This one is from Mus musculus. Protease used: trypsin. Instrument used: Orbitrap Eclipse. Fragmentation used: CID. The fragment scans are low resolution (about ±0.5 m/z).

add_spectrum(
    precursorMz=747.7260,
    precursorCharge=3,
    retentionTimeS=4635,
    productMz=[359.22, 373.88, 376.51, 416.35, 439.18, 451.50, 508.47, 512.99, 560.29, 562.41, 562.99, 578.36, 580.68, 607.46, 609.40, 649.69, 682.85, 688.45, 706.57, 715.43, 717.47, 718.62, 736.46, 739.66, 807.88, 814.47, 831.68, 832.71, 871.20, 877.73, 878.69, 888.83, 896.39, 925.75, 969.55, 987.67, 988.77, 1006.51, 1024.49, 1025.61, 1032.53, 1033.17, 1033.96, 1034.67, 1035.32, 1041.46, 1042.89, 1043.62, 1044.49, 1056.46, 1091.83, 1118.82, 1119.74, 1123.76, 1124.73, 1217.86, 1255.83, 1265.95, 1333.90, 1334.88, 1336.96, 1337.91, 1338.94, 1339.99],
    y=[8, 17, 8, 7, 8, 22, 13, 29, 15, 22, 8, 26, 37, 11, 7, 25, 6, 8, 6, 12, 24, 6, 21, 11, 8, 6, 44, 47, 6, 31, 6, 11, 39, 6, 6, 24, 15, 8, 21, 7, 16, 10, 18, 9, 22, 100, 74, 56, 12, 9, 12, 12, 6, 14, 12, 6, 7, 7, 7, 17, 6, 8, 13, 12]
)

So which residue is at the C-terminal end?
K = lysine.

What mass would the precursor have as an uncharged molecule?
The calculation (m/z − 1.00728) × 3 returns 2240.156 Da.

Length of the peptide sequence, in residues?
The peptide has 15 residues.

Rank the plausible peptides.
[+304.2071]-SADAPMFVMGVNHEK[+304.2071]
Confidence in the match: firm, 99%

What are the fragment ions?
m/z 451.50: y1
m/z 580.68: y2
m/z 717.47: y3
m/z 831.68: y4
m/z 416.35: y4^2
m/z 987.67: y6
m/z 1118.82: y7
m/z 560.29: y7^2
m/z 1217.86: y8
m/z 609.40: y8^2
m/z 832.71: y12^2
m/z 925.75: y14^2
m/z 578.36: b3
m/z 649.69: b4
m/z 877.73: b6
m/z 1024.49: b7
m/z 512.99: b7^2
m/z 1123.76: b8
m/z 896.39: b14^2
m/z 739.66: y10-H2O^2
m/z 373.88: y7^3 or b5^2
m/z 562.41: b8^2 or y2-H2O
m/z 878.69: b6 13C
m/z 988.77: y6 13C
m/z 1025.61: b7 13C
m/z 1119.74: y7 13C
m/z 1124.73: b8 13C

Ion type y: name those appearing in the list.
y1, y2, y3, y4, y6, y7, y8, y12 and y14.

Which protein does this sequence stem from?
Glyceraldehyde-3-phosphate dehydrogenase (Gapdh, P16858), residues 123 to 137 (not unique: other genes encoding it, 3).

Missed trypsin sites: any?
Zero.

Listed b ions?
b3, b4, b6, b7, b8 and b14.